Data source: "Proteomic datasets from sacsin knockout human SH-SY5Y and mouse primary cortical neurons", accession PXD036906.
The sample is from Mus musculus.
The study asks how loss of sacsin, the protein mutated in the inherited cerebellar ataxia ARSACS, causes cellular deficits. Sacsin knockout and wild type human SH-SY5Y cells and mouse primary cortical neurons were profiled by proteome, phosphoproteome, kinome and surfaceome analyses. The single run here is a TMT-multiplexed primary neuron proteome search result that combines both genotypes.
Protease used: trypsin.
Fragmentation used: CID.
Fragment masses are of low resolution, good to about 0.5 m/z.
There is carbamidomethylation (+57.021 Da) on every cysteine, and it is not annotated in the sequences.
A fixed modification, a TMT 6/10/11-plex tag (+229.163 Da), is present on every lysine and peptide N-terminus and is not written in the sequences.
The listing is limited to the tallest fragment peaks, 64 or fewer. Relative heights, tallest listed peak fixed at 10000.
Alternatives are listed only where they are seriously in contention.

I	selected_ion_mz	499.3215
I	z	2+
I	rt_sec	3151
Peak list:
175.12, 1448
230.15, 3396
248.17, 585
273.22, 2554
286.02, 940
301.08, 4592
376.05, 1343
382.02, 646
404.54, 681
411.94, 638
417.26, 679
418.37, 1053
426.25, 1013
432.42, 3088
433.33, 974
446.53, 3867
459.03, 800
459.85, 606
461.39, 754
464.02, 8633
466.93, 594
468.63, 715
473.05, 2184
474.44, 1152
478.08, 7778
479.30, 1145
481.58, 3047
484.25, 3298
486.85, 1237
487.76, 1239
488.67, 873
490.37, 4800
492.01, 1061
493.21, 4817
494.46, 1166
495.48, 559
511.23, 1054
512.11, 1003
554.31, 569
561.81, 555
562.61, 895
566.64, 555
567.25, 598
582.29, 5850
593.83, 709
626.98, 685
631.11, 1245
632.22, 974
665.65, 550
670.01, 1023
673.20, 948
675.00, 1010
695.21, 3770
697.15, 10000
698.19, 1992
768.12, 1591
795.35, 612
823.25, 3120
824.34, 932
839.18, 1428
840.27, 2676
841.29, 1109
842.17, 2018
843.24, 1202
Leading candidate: APLALQR [moderate]
Annotated peaks: y1+ = 175.12, a1+ = 273.22, y2-NH3+ = 286.02, b1+ = 301.08, precursor-H2O++ = 490.37, b3-H2O+ = 493.21, b3+ = 511.23, a4+ = 554.31, b4+ = 582.29, b5+ = 695.21, y6+ = 697.15, y6+ isotope = 698.19, a6+ = 795.35, b6+ = 823.25, b6+ isotope = 824.34